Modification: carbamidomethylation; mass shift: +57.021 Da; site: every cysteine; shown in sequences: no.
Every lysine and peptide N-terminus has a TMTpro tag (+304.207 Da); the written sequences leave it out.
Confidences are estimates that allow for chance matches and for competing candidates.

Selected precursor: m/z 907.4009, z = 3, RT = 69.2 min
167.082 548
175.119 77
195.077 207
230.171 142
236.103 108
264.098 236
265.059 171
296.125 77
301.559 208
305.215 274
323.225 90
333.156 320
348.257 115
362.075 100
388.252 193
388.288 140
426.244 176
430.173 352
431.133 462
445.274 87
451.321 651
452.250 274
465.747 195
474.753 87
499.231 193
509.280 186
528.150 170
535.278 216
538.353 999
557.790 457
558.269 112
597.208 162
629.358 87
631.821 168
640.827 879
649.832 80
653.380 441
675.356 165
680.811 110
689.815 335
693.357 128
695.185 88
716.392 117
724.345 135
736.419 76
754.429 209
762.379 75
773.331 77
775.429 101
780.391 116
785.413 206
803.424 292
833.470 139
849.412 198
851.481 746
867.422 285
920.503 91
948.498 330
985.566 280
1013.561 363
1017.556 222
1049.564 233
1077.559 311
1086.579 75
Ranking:
- M(+15.99)GPSSSPIPS(+79.97)PS(+79.97)PS(+79.97)PTDSK	0.95
PTMs: oxidation on M1, phosphorylation on S10, phosphorylation on S12 and phosphorylation on S14
Error: +2.1 ppm
Explained intensity: 45%
Cleavages seen: 11 of 18
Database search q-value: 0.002
Observed mass: 2719.181 Da
Labelled peaks: 305.215 = whole tag, 426.244 = y5 2+, 445.274 = b2-CH4SO, 451.321 = y1, 452.250 = b1, 538.353 = y2, 558.269 = y7 2+, 629.358 = b4-CH4SO, 653.380 = y3, 693.357 = b4, 716.392 = b5-CH4SO, 736.419 = y4-H2O, 754.429 = y4, 762.379 = b5-H2O, 773.331 = y11-H3PO4 2+, 780.391 = b5, 803.424 = b6-CH4SO, 833.470 = y5-H2O, 849.412 = b6-H2O, 851.481 = y5, 867.422 = b6, 920.503 = y6-H3PO4, 1013.561 = b8-CH4SO, 1017.556 = y7-H3PO4, 1049.564 = a8, 1077.559 = b8

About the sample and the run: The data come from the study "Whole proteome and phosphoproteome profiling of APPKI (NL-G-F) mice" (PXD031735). Organism: Mus musculus. Experimental condition: material: brain. Protein cleavage by trypsin. The mass spectrometer used was Q Exactive HF, with HCD as the fragmentation method.